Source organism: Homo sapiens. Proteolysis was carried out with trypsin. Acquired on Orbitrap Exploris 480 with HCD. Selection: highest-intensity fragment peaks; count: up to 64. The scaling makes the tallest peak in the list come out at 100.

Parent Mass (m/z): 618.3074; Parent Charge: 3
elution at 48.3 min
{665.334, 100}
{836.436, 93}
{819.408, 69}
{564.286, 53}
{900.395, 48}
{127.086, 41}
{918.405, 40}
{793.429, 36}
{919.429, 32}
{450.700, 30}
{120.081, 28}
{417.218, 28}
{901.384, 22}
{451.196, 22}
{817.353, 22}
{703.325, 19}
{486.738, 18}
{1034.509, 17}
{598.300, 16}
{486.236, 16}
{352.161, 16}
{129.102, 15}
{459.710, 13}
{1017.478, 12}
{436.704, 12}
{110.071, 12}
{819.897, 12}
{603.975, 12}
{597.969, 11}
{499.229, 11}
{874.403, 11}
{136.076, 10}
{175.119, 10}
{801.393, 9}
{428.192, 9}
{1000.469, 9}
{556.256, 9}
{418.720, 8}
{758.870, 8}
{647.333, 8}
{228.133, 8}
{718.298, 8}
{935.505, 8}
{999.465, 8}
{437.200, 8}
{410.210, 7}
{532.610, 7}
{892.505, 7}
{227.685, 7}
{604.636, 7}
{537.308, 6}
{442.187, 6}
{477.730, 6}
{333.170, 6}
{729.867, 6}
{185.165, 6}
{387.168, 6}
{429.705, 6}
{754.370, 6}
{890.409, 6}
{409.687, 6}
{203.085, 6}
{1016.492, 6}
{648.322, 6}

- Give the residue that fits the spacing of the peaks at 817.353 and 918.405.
  A residue mass of 101.048, that of threonine (T), matches the observed gap of 101.052.

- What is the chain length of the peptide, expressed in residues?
  The peptide is 15 residues long.

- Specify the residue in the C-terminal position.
  The residue is arginine (R).

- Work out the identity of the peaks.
  y1 +R (175.119) | y3 +NQ (417.218) | y4 +F (564.286) | y5 +T (665.334) | y5++ (333.170) | y6 +K[Carbamyl] (836.436) | y6++ (418.720) | y7 +V (935.505) | y13++ (819.897) | b3 +VDH (352.161) | b4 +F (499.229) | b5 +G (556.256) | b6 +F (703.325) | b7 +N (817.353) | b8 +T (918.405) | b8++ (459.710) | b9 +V (1017.478) | y5-H2O (647.333) | y6-NH3 (819.408) | y6-NH3++ (410.210) | b8-H2O (900.395) | b8-NH3 (901.384) | b8-H2O++ (450.700) | b8-NH3++ (451.196) | b9-H2O (999.465) | a8 (890.409) | H immonium (110.071) | F immonium (120.081) | b9-H2O iso1 (1000.469)

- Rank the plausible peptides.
  VDHFGFNTVK[Carbamyl]TFNQR (confidence 90%)